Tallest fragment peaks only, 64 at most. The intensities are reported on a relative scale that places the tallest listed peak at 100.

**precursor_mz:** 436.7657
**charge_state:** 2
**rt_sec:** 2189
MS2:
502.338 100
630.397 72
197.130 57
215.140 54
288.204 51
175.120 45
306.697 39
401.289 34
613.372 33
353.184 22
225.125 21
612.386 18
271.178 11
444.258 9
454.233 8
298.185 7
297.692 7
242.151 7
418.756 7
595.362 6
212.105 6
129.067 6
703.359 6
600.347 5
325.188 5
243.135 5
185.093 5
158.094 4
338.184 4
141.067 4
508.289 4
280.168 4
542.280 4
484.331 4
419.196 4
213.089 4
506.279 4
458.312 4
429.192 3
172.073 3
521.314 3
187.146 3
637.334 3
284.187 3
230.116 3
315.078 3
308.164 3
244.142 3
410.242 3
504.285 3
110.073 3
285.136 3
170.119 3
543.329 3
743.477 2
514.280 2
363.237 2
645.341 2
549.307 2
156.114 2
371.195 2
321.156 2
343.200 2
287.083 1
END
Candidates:
1. ELQTIIR | 50%
2. ELQTILR | 50%
The sequence fits with Ile and with Leu.
Neutral mass: 871.517 Da
Matched peaks, taking the likeliest candidate: {"175.120": "y(1)", "288.204": "y(2)", "401.289": "y(3)", "502.338": "y(4)", "630.397": "y(5)", "743.477": "y(6)", "243.135": "b(2)", "371.195": "b(3)", "158.094": "y(1)-NH3", "271.178": "y(2)-NH3", "484.331": "y(4)-H2O", "612.386": "y(5)-H2O", "613.372": "y(5)-NH3", "306.697": "y(5)-H2O++", "363.237": "y(6)-H2O++", "225.125": "b(2)-H2O", "353.184": "b(3)-H2O", "454.233": "b(4)-H2O", "215.140": "a(2)", "343.200": "a(3)", "212.105": "QT-H2O internal", "230.116": "QT internal", "242.151": "LQ internal"}

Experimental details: The origin of the sample is Homo sapiens. Proteolytic enzyme: trypsin. MS2 fragmentation method: HCD.